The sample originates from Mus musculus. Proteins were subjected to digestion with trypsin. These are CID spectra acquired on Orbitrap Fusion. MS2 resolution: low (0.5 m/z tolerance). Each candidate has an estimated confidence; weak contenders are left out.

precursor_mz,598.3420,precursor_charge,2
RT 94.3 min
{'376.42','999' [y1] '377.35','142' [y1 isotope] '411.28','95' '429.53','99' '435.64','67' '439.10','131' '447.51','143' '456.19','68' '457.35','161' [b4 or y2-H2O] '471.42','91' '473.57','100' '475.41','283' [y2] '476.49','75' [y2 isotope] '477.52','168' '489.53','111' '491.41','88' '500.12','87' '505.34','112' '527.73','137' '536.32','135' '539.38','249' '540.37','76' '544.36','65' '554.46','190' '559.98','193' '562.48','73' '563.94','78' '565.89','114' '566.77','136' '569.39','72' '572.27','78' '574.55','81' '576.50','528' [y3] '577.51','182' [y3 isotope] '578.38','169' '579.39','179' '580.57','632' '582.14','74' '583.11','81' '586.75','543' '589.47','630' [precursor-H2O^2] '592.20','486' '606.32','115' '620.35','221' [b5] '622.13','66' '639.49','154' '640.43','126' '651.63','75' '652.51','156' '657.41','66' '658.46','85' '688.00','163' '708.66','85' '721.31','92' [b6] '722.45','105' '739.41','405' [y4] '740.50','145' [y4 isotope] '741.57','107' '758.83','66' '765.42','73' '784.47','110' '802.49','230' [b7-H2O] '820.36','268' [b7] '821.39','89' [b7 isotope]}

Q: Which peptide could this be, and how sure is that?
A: EVDIYTVK[TMT6plex]
Probability: 0.95

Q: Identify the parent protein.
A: Protein arginine N-methyltransferase 1 (Prmt1, Q9JIF0), residues 254 to 261; the same sequence is also encoded elsewhere (other genes: 1).